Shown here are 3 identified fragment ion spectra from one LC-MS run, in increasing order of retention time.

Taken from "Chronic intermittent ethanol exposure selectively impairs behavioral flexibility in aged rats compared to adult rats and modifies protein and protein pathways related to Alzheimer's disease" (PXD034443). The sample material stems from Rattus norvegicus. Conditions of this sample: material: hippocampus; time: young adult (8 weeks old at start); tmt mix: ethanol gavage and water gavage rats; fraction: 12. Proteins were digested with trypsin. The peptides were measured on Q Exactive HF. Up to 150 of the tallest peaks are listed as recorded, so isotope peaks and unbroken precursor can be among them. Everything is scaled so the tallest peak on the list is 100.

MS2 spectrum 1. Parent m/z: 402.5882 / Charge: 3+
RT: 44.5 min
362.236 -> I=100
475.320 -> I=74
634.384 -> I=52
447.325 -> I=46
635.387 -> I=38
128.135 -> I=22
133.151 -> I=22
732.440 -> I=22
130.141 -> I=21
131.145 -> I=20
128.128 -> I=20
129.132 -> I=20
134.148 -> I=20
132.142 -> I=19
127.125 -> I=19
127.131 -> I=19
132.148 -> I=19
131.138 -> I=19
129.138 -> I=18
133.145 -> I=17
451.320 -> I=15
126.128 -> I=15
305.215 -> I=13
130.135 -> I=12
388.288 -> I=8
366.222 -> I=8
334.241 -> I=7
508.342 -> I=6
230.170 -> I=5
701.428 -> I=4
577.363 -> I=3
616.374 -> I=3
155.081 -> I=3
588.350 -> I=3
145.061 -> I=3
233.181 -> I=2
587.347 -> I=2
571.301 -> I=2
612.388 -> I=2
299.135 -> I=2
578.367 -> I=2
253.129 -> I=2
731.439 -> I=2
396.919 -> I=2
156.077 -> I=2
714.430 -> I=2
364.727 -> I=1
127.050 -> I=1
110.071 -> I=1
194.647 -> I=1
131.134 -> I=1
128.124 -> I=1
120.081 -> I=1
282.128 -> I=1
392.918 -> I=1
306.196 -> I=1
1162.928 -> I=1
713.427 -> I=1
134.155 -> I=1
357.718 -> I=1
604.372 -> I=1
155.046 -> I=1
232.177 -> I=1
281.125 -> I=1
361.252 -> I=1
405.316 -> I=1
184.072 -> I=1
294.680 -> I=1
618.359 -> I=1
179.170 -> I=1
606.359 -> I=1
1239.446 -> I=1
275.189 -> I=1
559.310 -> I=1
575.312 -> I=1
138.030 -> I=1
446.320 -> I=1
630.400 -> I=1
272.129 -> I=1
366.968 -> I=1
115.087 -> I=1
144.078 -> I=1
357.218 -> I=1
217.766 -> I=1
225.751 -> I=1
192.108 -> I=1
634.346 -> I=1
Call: [+304.2071]-GLPGS[-18.0106]GK[+304.2071] (prob. 90%)
Chemical formula: C42[13C]14H94N10[15N]4O14
Assigned peaks:
tag reporter	126.128
internal-GS[-18.0106]	127.050
tag reporter	127.125
tag reporter	127.131
tag reporter	128.124
tag reporter	128.128
tag reporter	128.135
tag reporter	129.132
tag reporter	129.138
tag reporter	130.135
tag reporter	130.141
tag reporter	131.134
tag reporter	131.138
tag reporter	131.145
tag reporter	132.142
tag reporter	132.148
tag reporter	133.145
tag reporter	133.151
tag reporter	134.148
tag reporter	134.155
internal-PG	155.081
internal-GS[-18.0106]G	184.072
internal-PGS[-18.0106]G	281.125
intact tag	305.215
a1	334.241
y5-H2O++	357.218
b1	362.236
y5++	366.222
a2	447.325
y1	451.320
b2	475.320
y2	508.342
y3	577.363
y3 isotope	578.367
y4-H2O	616.374
y4	634.384
y4 isotope	635.387
y5-H2O	713.427
y5	731.439

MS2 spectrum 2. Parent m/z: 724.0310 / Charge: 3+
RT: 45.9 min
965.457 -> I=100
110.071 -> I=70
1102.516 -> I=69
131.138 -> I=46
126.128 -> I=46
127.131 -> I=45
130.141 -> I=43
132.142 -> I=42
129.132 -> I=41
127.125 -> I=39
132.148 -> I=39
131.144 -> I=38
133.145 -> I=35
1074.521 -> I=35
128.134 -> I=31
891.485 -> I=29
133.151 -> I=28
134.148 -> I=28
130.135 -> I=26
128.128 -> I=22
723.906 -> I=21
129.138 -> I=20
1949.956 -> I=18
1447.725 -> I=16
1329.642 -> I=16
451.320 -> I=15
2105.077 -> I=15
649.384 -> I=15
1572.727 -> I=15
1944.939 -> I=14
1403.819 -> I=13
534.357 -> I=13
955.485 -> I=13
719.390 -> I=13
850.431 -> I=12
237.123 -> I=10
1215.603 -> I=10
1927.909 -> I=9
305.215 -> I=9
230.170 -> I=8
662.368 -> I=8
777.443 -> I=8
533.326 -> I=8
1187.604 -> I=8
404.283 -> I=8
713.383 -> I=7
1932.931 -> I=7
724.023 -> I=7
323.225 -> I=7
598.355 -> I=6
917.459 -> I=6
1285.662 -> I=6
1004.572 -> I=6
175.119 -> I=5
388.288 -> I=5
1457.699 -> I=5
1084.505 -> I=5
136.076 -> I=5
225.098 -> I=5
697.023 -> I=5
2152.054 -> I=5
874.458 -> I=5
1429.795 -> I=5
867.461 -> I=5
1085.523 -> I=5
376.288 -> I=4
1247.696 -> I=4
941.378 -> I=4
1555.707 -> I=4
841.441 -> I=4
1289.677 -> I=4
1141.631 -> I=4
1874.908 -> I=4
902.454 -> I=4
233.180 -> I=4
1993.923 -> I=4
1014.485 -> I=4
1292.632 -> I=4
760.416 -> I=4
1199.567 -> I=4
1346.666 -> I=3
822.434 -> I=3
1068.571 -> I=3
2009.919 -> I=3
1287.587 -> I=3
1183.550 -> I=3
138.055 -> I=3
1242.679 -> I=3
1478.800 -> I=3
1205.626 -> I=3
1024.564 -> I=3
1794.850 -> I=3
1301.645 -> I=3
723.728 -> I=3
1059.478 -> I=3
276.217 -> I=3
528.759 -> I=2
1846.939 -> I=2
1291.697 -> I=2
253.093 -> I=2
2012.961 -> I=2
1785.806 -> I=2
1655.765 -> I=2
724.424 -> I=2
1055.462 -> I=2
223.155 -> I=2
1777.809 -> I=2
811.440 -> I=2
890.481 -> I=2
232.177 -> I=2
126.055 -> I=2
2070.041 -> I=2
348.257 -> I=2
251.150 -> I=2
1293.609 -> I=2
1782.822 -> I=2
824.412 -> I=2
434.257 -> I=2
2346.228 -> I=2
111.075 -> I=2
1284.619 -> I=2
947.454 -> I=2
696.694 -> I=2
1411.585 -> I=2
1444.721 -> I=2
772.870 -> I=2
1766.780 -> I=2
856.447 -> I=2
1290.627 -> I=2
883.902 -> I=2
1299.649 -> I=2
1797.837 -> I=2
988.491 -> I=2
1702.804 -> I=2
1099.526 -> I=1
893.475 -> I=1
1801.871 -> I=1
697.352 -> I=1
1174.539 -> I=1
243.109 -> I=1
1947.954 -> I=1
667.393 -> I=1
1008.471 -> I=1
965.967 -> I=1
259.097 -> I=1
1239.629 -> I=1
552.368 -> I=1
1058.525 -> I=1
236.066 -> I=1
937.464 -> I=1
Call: [+304.2071]-VEEGMN[+0.9840]HINQDM[+15.9949]K[+304.2071] (prob. 99%)
Chemical formula: C78[13C]14H150N20[15N]4O31S2
Assigned peaks:
imm H	110.071
imm H isotope	111.075
tag reporter	126.128
tag reporter	127.125
tag reporter	127.131
tag reporter	128.128
tag reporter	128.134
tag reporter	129.132
tag reporter	129.138
tag reporter	130.135
tag reporter	130.141
tag reporter	131.138
tag reporter	131.144
tag reporter	132.142
tag reporter	132.148
tag reporter	133.145
tag reporter	133.151
tag reporter	134.148
internal-HI-CO	223.155
internal-N[+0.9840]H-CO	225.098
internal-NQ	243.109
internal-HI	251.150
internal-N[+0.9840]H	253.093
intact tag	305.215
a1	376.288
b1	404.283
y1	451.320
b2	533.326
y2-CH4SO	534.357
y2	598.355
y3-CH4SO	649.384
b3	662.368
y3	713.383
b4	719.390
y4-CH4SO	777.443
a5	822.434
y4-NH3	824.412
y4	841.441
b5	850.431
y12++	883.902
y5-CH4SO	891.485
a6	937.464
b6-H2O	947.454
y5	955.485
b6	965.457
y6-CH4SO	1004.572
y6	1068.571
a7	1074.521
b7-H2O	1084.505
b7	1102.516
y7-CH4SO	1141.631
a8	1187.604
y7	1205.626
b8	1215.603
a9	1301.645
b9	1329.642
y10-CH4SO	1444.721
b10	1457.699
b11-NH3	1555.707
b11	1572.727
b12-CH4SO	1655.765
y12-CH4SO	1702.804

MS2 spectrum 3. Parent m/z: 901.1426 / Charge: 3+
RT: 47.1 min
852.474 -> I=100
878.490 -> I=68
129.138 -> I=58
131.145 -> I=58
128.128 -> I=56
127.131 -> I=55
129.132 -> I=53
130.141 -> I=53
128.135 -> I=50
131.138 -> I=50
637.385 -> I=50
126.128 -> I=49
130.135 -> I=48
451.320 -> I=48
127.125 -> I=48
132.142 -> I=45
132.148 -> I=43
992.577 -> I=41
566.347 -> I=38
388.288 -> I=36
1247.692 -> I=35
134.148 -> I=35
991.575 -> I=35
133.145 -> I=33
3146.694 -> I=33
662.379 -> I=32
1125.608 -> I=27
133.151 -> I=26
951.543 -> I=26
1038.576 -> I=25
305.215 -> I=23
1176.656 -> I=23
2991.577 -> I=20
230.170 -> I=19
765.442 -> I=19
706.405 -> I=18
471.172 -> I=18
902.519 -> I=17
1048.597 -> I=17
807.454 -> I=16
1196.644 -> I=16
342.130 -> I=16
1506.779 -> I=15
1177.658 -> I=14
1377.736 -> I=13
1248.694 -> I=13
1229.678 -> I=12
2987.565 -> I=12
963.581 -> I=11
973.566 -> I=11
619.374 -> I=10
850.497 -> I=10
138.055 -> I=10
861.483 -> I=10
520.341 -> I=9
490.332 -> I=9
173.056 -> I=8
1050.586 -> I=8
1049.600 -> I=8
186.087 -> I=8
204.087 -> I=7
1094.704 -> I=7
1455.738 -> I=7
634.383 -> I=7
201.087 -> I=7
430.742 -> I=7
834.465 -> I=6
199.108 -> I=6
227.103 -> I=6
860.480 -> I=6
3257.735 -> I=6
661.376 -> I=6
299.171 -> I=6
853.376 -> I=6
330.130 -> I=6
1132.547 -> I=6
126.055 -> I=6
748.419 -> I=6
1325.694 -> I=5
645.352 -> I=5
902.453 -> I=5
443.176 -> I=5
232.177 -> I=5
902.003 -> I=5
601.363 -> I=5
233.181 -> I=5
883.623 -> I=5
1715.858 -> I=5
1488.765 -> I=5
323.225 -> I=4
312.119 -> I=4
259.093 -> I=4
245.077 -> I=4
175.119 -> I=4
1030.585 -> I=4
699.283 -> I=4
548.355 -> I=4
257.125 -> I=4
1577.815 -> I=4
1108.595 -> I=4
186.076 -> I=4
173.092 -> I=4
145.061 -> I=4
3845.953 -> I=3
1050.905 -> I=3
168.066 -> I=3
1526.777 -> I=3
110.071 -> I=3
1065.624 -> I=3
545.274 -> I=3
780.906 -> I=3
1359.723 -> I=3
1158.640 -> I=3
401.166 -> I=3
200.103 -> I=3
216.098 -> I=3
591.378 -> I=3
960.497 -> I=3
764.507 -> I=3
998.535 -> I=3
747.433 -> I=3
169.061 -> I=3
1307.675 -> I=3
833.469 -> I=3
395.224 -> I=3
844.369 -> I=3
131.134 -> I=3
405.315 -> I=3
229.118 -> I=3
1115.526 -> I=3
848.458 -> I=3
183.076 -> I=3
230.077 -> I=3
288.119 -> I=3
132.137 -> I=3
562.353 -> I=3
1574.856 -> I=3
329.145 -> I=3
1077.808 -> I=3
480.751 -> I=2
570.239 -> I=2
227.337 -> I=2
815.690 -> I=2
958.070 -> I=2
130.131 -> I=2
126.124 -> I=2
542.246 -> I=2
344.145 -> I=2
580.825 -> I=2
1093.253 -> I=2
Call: K[+304.2071]SGETALGQAEEASSVSQADK[+304.2071] (prob. 98%)
Chemical formula: C100[13C]14H191N27[15N]4O43
Source protein: A-kinase anchor protein 5 (Akap5, P24587)
Assigned peaks:
tag reporter	126.124
tag reporter	126.128
tag reporter	127.125
tag reporter	127.131
tag reporter	128.128
tag reporter	128.135
tag reporter	129.132
tag reporter	129.138
tag reporter	130.131
tag reporter	130.135
tag reporter	130.141
tag reporter	131.134
tag reporter	131.138
tag reporter	131.145
tag reporter	132.137
tag reporter	132.142
tag reporter	132.148
tag reporter	133.145
tag reporter	133.151
tag reporter	134.148
internal-SG	145.061
internal-TA	173.092
internal-AE-H2O	183.076
internal-GQ	186.087
internal-QA	200.103
internal-AE	201.087
internal-SQ	216.098
internal-GQA	257.125
internal-EE	259.093
internal-GET	288.119
internal-LGQ	299.171
intact tag	305.215
internal-AEE-H2O	312.119
internal-QAE	329.145
internal-AEE	330.130
b5-H2O++	395.224
internal-AEEA	401.166
a1	405.315
b6-H2O++	430.742
y1	451.320
b2	520.341
y2	566.347
y3-H2O	619.374
y3	637.385
b4	706.405
y4-H2O	747.433
y4-NH3	748.419
y4	765.442
b5	807.454
y5-H2O	834.465
a6	850.497
y5	852.474
b6-H2O	860.480
b6	878.490
y6	951.543
a7	963.581
b7-H2O	973.566
b7	991.575
b7 isotope	992.577
b8-H2O	1030.585
y7	1038.576
b8	1048.597
b8 isotope	1049.600
y8	1125.608
b9-H2O	1158.640
b9	1176.656
b9 isotope	1177.658
y9	1196.644
b10-H2O	1229.678
b10	1247.692
b10 isotope	1248.694
y10-H2O	1307.675
y10	1325.694